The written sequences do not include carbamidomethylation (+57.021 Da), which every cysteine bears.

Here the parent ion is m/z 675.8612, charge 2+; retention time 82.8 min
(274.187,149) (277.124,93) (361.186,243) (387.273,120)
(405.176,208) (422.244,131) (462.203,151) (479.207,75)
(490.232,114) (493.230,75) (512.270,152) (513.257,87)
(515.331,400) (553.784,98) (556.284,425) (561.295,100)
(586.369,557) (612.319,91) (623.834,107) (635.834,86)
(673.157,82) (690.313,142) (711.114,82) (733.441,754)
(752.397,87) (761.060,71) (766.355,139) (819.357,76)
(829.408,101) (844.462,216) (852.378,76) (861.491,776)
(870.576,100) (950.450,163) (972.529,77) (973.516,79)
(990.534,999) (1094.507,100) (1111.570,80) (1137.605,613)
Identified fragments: 274.187 -> y2, 361.186 -> b3, 387.273 -> y3, 405.176 -> internal-FEQ, 490.232 -> b4, 515.331 -> y4, 586.369 -> y5, 733.441 -> y6, 819.357 -> b7-17, 844.462 -> y7-17, 861.491 -> y7, 972.529 -> y8-18, 973.516 -> y8-17, 990.534 -> y8, 1137.605 -> y9
Rank 1: NVFEQFAQLVR (99%)
Mods: none | Elemental formula: C62H95N17O17 | Calculated mass: 1349.7092 Da | Precursor error: -1.0 ppm | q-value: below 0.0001 | Precursor neutral mass: 1349.708 Da

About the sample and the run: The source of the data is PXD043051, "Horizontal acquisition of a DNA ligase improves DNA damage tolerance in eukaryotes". Taxonomy: Adineta vaga. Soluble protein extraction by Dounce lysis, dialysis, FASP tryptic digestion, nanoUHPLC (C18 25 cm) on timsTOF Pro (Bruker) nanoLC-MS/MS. Conditions of this sample: material: whole animal soluble protein extract. The proteins underwent trypsin digestion. Instrument of acquisition: timsTOF Pro.